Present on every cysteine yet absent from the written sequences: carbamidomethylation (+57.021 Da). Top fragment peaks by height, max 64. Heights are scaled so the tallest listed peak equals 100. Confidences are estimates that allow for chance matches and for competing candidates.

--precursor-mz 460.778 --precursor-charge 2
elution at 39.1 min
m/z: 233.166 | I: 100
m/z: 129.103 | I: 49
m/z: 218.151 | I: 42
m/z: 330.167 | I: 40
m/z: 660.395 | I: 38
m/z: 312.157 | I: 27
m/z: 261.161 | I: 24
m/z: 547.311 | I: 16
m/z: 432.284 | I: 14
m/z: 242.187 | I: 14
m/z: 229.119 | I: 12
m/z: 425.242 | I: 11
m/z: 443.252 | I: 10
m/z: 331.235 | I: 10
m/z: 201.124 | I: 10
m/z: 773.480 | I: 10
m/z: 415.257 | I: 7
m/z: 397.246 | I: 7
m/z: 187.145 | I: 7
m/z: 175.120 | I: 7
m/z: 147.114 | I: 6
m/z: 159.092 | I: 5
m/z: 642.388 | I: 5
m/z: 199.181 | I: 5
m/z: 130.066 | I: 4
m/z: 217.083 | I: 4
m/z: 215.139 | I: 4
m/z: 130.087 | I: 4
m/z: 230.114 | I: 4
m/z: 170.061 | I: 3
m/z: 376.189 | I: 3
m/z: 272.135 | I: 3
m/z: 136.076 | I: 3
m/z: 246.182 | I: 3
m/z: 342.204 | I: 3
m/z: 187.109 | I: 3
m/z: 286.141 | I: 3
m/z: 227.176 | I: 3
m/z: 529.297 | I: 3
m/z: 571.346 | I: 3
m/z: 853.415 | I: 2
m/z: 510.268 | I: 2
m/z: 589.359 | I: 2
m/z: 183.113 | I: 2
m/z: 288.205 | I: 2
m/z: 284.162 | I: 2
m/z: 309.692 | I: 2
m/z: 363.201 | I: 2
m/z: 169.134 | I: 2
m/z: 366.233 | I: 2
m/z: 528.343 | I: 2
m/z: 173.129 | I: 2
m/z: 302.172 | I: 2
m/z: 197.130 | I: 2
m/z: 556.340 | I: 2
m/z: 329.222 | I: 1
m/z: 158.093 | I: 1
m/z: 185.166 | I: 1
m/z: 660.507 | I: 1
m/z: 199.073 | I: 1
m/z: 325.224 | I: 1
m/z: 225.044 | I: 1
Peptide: FLLDTLKA 0.99
Mods: none | Chemical formula: C44H73N9O12 | Theoretical neutral mass: 919.5379 Da | Backbone bonds with an ion: 6 of 7 | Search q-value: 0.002 | Organism: Homo sapiens | Order not fixed by the main ion series: K7-A8
Peak identities: a2 at 233.166 | y2 at 218.151 | LDT internal at 330.167 | y6 at 660.395 | LDT-H2O internal at 312.157 | b2 at 261.161 | y5 at 547.311 | y4 at 432.284 | LK internal at 242.187 | LD internal at 229.119 | LLDT internal at 443.252 | y3 at 331.235 | y2-NH3 at 201.124 | y7 at 773.480 | y4-NH3 at 415.257 | TL-CO internal at 187.145 | y6-H2O at 642.388 | LL-CO internal at 199.181 | DT internal at 217.083 | TL internal at 215.139 | LLD internal at 342.204 | LL internal at 227.176 | y5-H2O at 529.297 | TL-H2O internal at 197.130 | DT-H2O internal at 199.073

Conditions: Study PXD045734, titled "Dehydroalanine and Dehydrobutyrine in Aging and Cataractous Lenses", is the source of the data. Organism(s): Homo sapiens. Sample details: material: lens fiber cells; extract: urea-insoluble fraction. The protein sample was treated with trypsin for digestion. Instrument used: Q Exactive. Fragmentation used: HCD.